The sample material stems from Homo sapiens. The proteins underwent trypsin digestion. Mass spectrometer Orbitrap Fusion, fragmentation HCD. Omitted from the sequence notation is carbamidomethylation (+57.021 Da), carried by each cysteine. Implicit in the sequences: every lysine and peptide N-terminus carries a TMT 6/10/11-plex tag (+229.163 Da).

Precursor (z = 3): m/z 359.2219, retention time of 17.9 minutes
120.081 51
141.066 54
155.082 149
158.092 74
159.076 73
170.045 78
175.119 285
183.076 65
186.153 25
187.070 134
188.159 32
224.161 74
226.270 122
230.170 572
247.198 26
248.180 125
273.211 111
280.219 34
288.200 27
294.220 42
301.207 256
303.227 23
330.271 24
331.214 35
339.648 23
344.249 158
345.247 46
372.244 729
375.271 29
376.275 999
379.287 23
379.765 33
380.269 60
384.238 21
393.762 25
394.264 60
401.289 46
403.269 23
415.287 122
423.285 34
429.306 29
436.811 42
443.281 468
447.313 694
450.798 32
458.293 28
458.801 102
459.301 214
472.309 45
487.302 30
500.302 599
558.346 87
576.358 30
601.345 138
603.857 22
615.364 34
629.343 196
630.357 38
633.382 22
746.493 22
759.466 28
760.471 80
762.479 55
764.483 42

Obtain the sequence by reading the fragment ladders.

Precursor: m/z 359.2219; charge: 3+; neutral mass: 1074.644 Da.

y series read C-terminus first; origin at water plus a proton (19.018):
y1 376.275: +357.257 = K(+229.16)
y2 447.313: +71.038 = A
y3 576.358: +129.045 = E
y4 633.382: +57.024 = G
Taking the last y ion from MH+ leaves 442.27 = tentatively G + R, or N + V, after taking off the terminal +229.16, order unknown

b-ion ladder, read starting at the N-terminus, from a single proton (1.007):
b1 301.207: +300.200 = A with the terminal +229.16
b2 372.244: +71.037 = A
b3 443.281: +71.037 = A
b4 500.302: +57.021 = G
b5 629.343: +129.041 = E
The gap from the last b ion to the whole peptide (MH+, less water) is 428.30, which corresponds to tentatively A + K(+229.16), order unknown

Spectrum assigned to AAAGEAK (calc. 1074.644 Da).

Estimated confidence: near certain
Annotated peaks: 159.076 GE-CO internal, 187.070 GE internal, 224.161 y2 2+, 230.170 whole tag, 273.211 a1, 301.207 b1, 344.249 a2, 372.244 b2, 376.275 y1, 415.287 a3, 443.281 b3, 447.313 y2, 472.309 a4, 500.302 b4, 558.346 y3-H2O, 576.358 y3, 615.364 y4-H2O, 629.343 b5, 633.382 y4